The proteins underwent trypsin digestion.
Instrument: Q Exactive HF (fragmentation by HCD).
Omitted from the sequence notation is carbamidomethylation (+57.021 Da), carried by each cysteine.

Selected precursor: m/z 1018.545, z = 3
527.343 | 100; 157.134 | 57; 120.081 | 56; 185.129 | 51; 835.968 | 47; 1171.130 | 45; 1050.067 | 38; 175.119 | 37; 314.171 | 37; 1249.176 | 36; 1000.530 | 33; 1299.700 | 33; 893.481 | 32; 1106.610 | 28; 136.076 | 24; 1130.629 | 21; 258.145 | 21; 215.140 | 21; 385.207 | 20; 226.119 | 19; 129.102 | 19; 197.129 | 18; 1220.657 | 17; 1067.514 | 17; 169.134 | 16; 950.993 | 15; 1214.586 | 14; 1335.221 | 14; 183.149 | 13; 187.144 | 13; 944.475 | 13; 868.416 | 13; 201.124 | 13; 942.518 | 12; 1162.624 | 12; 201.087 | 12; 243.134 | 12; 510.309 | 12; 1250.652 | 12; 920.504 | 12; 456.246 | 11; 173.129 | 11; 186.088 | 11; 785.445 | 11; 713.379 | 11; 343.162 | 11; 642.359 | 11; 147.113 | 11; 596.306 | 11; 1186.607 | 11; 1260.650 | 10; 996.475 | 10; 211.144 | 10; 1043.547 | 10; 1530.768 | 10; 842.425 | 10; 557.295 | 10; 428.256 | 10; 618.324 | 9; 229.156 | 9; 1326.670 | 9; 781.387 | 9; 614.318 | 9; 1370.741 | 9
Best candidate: ALEAATGVEIVVDDTPEAIVLSAFDPVRR (99%)
Molecular formula: C135H221N35O45; Theoretical neutral mass: 3052.6081 Da; Intensity explained: 73%; Bonds covered: 16 of 28; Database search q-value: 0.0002; Precursor neutral mass: 3052.613 Da
Interpreted peaks:
527.343 | 100 [y4+]; 157.134 | 57 [a2+]; 120.081 | 56 [immonium F]; 185.129 | 51 [b2+]; 835.968 | 47 [y15++]; 1171.130 | 45 [y21++]; 1050.067 | 38 [y19++]; 175.119 | 37 [y1+]; 314.171 | 37 [b3+]; 1249.176 | 36 [y23++]; 1000.530 | 33 [y18++]; 1299.700 | 33 [y24++]; 893.481 | 32 [y16++]; 1106.610 | 28 [y20++]; 136.076 | 24 [?]; 1130.629 | 21 [?]; 258.145 | 21 [int(TGV)]; 215.140 | 21 [int(LE-CO)]; 385.207 | 20 [b4+]; 226.119 | 19 [?]; 129.102 | 19 [?]; 197.129 | 18 [int(PV)]; 1220.657 | 17 [y22++]; 1067.514 | 17 [?]; 169.134 | 16 [int(PV-CO)]; 950.993 | 15 [y17++]; 1214.586 | 14 [?]; 1335.221 | 14 [y25++]; 183.149 | 13 [?]; 187.144 | 13 [?]; 944.475 | 13 [?]; 868.416 | 13 [?]; 201.124 | 13 [int(LS)]; 942.518 | 12 [?]; 1162.624 | 12 [y21-NH3++]; 201.087 | 12 [int(EA)]; 243.134 | 12 [int(LE)]; 510.309 | 12 [y4-NH3+]; 1250.652 | 12 [b13-H2O+]; 920.504 | 12 [?]; 456.246 | 11 [b5+]; 173.129 | 11 [int(LS-CO)]; 186.088 | 11 [?]; 785.445 | 11 [y14++]; 713.379 | 11 [b8+]; 343.162 | 11 [?]; 642.359 | 11 [?]; 147.113 | 11 [?]; 596.306 | 11 [b7-H2O+]; 1186.607 | 11 [?]; 1260.650 | 10 [?]; 996.475 | 10 [?]; 211.144 | 10 [?]; 1043.547 | 10 [?]; 1530.768 | 10 [?]; 842.425 | 10 [b9+]; 557.295 | 10 [b6+]; 428.256 | 10 [?]; 618.324 | 9 [?]; 229.156 | 9 [?]; 1326.670 | 9 [?]; 781.387 | 9 [?]; 614.318 | 9 [b7+]; 1370.741 | 9 [y26++]